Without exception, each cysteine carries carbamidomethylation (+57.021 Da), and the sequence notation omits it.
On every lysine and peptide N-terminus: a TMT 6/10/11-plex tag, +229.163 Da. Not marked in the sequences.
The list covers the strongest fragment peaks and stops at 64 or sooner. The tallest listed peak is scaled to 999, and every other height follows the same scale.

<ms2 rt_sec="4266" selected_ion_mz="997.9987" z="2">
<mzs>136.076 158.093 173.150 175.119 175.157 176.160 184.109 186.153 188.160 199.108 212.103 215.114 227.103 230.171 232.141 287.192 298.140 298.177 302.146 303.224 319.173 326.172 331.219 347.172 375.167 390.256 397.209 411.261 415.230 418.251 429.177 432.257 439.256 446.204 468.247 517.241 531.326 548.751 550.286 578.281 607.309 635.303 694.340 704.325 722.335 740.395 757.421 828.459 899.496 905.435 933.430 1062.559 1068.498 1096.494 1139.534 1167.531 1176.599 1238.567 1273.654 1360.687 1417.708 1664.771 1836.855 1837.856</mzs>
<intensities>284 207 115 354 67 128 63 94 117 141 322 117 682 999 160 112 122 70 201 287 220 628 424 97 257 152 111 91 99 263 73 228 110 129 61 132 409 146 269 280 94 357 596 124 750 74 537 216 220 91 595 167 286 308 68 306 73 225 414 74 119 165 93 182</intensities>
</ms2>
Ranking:
1. TSCGSPNYAAPEVISGR: near certain
Modifications: only the fixed ones
Formula: C81[13C]4H136N23[15N]O29S
Error: +4.9 ppm
Matched intensity: 90%
Backbone bonds with an ion: 15 of 16
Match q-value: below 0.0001
Measured neutral mass: 1993.983 Da
Residues the ladder does not order: P11-E12
Fragment ions:
136.08 → immonium Y
158.09 → y1-NH3
175.12 → y1
184.11 → int. PN-CO
199.11 → int. PE-CO
212.10 → int. PN
215.11 → y2-NH3
227.10 → int. PE
230.17 → intact tag
232.14 → y2
298.14 → int. APE
302.15 → y3-NH3
303.22 → a1
319.17 → y3
326.17 → int. PEV
331.22 → b1
375.17 → int. PNY
390.26 → a2
397.21 → int. APEV
415.23 → y4-NH3
418.25 → b2
432.26 → y4
439.26 → int. PEVI
446.20 → int. PNYA
517.24 → int. PNYAA
531.33 → y5
550.29 → a3
578.28 → b3
607.31 → a4
635.30 → b4
694.34 → a5
704.33 → b5-H2O
722.34 → b5
740.40 → y7-NH3
757.42 → y7
828.46 → y8
899.50 → y9
905.44 → a7
933.43 → b7
1062.56 → y10
1068.50 → a8
1096.49 → b8
1139.53 → a9
1167.53 → b9
1176.60 → y11
1238.57 → b10
1273.65 → y12
1360.69 → y13
1417.71 → y14
1664.77 → y16

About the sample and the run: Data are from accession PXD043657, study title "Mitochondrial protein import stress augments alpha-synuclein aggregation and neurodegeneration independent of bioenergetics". The sample derives from Mus musculus. Recorded for this sample: material: spinal cord, Triton X-100 insoluble fraction; extract: 0.5% Triton X-100 insoluble fraction. Proteins were digested with trypsin. The mass spectrometer was Orbitrap Fusion Lumos.